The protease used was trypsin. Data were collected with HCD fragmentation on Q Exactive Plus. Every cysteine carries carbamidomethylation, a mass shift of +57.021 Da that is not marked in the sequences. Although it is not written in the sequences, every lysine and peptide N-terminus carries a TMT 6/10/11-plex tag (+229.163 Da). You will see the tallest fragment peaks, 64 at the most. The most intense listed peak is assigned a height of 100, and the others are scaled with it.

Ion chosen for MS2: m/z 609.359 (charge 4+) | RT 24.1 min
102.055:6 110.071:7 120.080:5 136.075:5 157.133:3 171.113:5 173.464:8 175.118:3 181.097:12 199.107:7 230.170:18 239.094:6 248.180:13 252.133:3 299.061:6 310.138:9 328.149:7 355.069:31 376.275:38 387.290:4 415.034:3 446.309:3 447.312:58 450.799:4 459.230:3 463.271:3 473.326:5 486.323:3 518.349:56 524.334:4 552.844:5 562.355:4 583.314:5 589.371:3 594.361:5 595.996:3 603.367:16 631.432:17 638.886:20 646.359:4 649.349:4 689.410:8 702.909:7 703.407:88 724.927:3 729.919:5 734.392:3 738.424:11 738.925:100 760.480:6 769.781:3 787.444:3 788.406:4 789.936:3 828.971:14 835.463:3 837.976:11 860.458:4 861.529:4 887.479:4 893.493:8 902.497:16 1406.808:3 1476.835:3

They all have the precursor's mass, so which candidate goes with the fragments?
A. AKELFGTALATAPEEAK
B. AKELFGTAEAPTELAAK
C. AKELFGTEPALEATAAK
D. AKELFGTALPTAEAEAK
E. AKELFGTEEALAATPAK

Choose B, AKELFGTAEAPTELAAK. Looking at matched b and y ions, we get 7 for A, 17 for B, 7 for C, 7 for D and 6 for E.

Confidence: 99%
Marked peaks:
376.275: y1
447.312: y2
518.349: y3
631.432: y4
760.480: y5
861.529: y6
450.799: b4++
524.334: b5++
552.844: b6++
603.367: b7++
638.886: b8++
703.407: b9++
1476.835: b10
738.925: b10++
787.444: b11++
837.976: b12++
902.497: b13++
594.361: b7-H2O++
729.919: b10-H2O++
828.971: b12-H2O++
893.493: b13-H2O++
171.113: int(PT-CO)
181.097: int(PT-H2O)
199.107: int(PT)
310.138: int(PTE-H2O)
328.149: int(PTE)
102.055: imm. E
120.080: imm. F
230.170: whole tag